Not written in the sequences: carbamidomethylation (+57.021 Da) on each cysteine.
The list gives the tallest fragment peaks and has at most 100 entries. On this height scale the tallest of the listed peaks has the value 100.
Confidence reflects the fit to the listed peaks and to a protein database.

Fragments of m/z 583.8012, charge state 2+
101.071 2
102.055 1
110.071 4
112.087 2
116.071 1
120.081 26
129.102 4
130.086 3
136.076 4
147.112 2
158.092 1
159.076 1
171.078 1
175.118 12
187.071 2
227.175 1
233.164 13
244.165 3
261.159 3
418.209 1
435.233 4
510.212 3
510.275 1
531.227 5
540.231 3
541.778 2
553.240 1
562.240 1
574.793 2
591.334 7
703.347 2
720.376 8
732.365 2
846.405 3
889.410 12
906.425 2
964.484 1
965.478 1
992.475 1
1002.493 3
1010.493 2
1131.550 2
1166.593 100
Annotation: 175.118 [y1+ +R], 435.233 [y3+ +PY], 591.334 [y4+ +R], 720.376 [y5+ +E], 261.159 [b2+ +FL], 732.365 [b6+], 992.475 [b8+ +PY], 158.092 [y1-NH3+], 418.209 [y3-NH3+], 703.347 [y5-NH3+], 889.410 [y7-NH3+], 1002.493 [y8-NH3+], 233.164 [a2+], 964.484 [a8+], 574.793 [parent-H2O++], 1166.593 [parent+], 159.076 [GE-CO internal], 187.071 [GE internal], 102.055 [imm. E], 112.087 [imm. R-NH3], 120.081 [imm. F], 136.076 [imm. Y], 965.478 [a8+ isotope]
Sequences that fit: {"FLGEERPYR": "high, 99%"}
Modifications: none
Calculated mass: 1165.5880 Da
Mass error: -0.1 ppm
Backbone bonds with an ion: 5 of 8
Precursor neutral mass: 1165.588 Da
Order not shown by the fragments: F1-L2, G3-E4, P7-Y8

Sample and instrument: Digest: trypsin. The instrument used was Q Exactive. These are deconvoluted peaks, so an ion of higher charge, the precursor included, can appear at its 1+ m/z.